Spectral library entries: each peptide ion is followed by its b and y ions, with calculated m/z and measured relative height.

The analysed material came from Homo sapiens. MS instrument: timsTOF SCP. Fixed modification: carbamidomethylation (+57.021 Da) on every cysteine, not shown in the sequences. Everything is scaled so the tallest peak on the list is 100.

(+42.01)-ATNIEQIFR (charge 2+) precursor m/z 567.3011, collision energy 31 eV
322.187 33 y_2
329.146 38 b_3
435.271 29 y_3
442.230 35 b_4
563.330 49 y_4
571.272 14 b_5
692.373 100 y_5
805.457 21 y_6
919.500 27 y_7
1020.547 19 y_8

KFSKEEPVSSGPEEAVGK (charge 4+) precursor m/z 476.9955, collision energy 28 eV
204.134 47 y_2
303.203 85 y_3
365.193 53 y_7++
374.240 21 y_4
375.195 40 b_6++
393.703 37 y_8++
423.721 100 b_7++
473.256 60 b_8++
491.298 18 b_4
503.282 78 y_5
516.772 42 b_9++
530.269 38 y_11++
588.798 47 b_11++
620.340 18 b_5
632.325 44 y_6
637.325 56 b_12++
643.317 28 y_13++
701.846 44 b_13++
729.378 26 y_7
749.383 37 b_6
786.399 18 y_8
851.420 24 b_16++
873.431 12 y_9
945.504 28 b_8
960.463 39 y_10

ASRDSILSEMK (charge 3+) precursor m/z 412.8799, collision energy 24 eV
278.153 26 y_2
315.178 22 b_3
407.196 30 y_3
430.204 30 b_4
494.228 66 y_4
517.237 34 b_5
539.782 25 y_9++
583.298 14 y_10++
607.312 100 y_5
630.321 30 b_6
720.396 14 y_6
743.405 7 b_7
807.428 15 y_7

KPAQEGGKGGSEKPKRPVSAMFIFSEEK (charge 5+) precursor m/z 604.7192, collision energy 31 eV
276.155 36 y_2
297.192 59 b_3
405.198 47 y_3
425.251 5 b_4
450.229 70 y_7++
492.230 62 y_4
554.293 100 b_5
563.778 87 b_12++
639.298 65 y_5
668.336 48 b_7
752.383 76 y_6
883.469 97 y_15++
899.451 11 y_7
1126.549 40 b_12

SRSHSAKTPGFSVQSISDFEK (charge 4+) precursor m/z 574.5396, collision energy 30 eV
377.701 40 b_7++
423.224 49 y_3
428.225 64 b_8++
468.231 51 b_4
538.251 38 y_4
555.263 31 b_5
578.797 86 b_11++
622.313 72 b_12++
625.283 85 y_5
626.300 54 b_6
671.847 42 b_13++
672.328 37 y_12++
738.367 100 y_6
754.395 36 b_7
771.378 56 y_14++
779.392 52 b_15++
825.399 51 y_7
855.443 34 b_8
936.964 50 b_18++
953.457 41 y_8

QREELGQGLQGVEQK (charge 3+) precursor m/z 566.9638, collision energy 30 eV
275.171 88 y_2
404.214 36 y_3
421.212 43 b_7++
543.252 96 b_4
560.304 100 y_5
656.336 77 b_5
688.362 77 y_6
712.860 60 b_13++
713.358 83 b_6
801.446 55 y_7
841.416 53 b_7
858.468 74 y_8
898.438 30 b_8
1011.522 65 b_9

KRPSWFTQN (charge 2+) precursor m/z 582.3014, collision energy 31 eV
285.203 100 b_2
362.167 70 y_3
469.288 47 b_4
509.235 61 y_4
655.367 40 b_5
802.436 46 b_6
879.400 71 y_7
903.484 60 b_7
1031.542 19 b_8

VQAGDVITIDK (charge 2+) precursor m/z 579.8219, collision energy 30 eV
375.224 100 y_3
471.220 62 b_5
476.271 44 y_4
683.372 20 b_7
688.424 62 y_6
803.451 88 y_7
860.472 54 y_8
931.509 91 y_9

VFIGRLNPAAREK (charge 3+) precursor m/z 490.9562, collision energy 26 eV
247.144 70 b_2
336.195 55 y_6++
417.250 48 b_4
503.294 31 y_4
556.320 41 y_10++
574.331 70 y_5
612.862 100 y_11++
671.383 27 y_6
686.396 71 y_12++
800.478 54 b_7

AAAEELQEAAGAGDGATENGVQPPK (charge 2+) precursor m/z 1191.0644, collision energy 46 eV
341.218 100 y_3
469.277 79 y_4
472.204 25 b_5
585.288 27 b_6
625.367 24 y_6
713.346 38 b_7
842.389 26 b_8
913.426 47 b_9
984.463 15 b_10
1041.485 22 b_11
1212.585 9 y_12
1269.607 30 y_13

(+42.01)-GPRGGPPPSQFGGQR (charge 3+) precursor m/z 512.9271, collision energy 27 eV
423.217 37 b_9++
487.246 21 y_9++
564.283 100 y_11++
564.289 72 y_5
670.845 30 y_13++
973.485 25 y_9

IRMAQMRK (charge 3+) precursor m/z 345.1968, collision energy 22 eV
270.192 63 b_2
401.233 99 b_3
434.254 98 y_3
444.239 84 b_7++
472.270 100 b_4
633.350 95 y_5